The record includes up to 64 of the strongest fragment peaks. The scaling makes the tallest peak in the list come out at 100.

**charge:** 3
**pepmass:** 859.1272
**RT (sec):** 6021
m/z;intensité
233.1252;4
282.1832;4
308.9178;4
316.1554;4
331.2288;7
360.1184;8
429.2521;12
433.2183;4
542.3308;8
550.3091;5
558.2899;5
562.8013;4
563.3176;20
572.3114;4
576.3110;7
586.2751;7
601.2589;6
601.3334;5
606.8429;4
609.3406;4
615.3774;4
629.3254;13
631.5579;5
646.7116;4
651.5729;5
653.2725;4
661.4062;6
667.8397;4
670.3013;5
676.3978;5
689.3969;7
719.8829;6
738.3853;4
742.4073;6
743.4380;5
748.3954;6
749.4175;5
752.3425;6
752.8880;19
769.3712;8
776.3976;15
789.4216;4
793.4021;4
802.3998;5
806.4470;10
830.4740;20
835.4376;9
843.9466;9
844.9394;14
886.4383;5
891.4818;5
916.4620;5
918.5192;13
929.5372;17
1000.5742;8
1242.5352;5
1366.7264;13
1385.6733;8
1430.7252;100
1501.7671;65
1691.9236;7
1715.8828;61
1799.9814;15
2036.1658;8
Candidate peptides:
- AEFPLALIPEM(ox)DSKVLELPYVGK [0.85]
- none of these [0.15]
Molecular formula: C120H191N25O35S
Mass error: -2.2 ppm
Explained intensity: 11%
Bond coverage: 6 of 22
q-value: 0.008
Order not fixed by the main ion series: A1-L5, I8-V15, L16-E17, P19-K23
Fragment assignments:
- 563.3176: y5
- 676.3978: y6
- 918.5192: y8
- 558.2899: b5
- 629.3254: b6
- 742.4073: b7
- 1000.5742: y9-NH3
- 601.3334: a6
Probable second peptide in the scan: ITAPDM(ox)AAVSGAANVAIK/2 at m/z 858.45, with y3 331.2288, y6 615.3774, y8 743.4380, y10 929.5372, y15 1430.7252, y16 1501.7671

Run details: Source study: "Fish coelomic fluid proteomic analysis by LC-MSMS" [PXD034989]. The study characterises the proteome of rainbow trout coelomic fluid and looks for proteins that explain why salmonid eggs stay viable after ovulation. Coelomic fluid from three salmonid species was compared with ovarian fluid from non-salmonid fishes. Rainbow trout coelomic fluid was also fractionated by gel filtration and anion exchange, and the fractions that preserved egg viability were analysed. The digestion used trypsin. The mass spectrometer used for acquisition was timsTOF Pro.